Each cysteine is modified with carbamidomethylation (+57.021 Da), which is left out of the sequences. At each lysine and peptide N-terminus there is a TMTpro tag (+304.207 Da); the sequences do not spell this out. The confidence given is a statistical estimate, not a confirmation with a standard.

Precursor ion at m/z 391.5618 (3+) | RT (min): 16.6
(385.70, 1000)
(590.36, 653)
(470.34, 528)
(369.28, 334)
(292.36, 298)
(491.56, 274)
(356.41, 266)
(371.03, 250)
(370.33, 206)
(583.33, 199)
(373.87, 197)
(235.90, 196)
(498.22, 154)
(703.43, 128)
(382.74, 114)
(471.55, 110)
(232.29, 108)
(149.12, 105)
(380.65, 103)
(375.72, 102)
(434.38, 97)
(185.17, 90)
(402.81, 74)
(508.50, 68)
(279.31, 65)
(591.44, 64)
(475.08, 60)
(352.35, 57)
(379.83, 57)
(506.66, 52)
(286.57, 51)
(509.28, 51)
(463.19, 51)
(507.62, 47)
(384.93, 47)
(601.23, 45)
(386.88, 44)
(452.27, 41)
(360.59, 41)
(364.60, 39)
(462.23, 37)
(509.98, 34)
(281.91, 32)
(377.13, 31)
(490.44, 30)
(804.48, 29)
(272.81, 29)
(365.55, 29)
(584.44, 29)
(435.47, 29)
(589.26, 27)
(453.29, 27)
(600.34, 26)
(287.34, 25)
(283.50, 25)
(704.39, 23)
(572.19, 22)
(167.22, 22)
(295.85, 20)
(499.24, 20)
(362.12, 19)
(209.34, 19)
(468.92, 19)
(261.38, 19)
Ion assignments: 185.17 (y3²⁺), 232.29 (y2), 235.90 (y4²⁺), 292.36 (y5²⁺), 369.28 (y3), 385.70 (p-H2O³⁺), 434.38 (b1), 435.47 (b1 iso1), 470.34 (y4), 583.33 (y5), 584.44 (y5 iso1), 590.36 (b3), 591.44 (b3 iso1), 703.43 (b4), 704.39 (b4 iso1), 804.48 (b5)
Assignment: Q[Deamidated]GVLTHGR
Match confidence: 99%
Modified residues: deamidation on Q1; Mass error: +0.1 ppm; Bonds covered: 5 of 7; Taxon: Homo sapiens; Precursor neutral mass: 1171.664 Da; Order taken from the database: G2-V3, G7-R8

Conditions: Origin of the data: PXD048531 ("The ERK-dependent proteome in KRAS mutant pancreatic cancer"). Sampled organism(s): Homo sapiens. Digestion: trypsin. Tandem mass spectra were obtained on Orbitrap Fusion Lumos by means of CID fragmentation. Fragment m/z values are accurate only to about 0.5.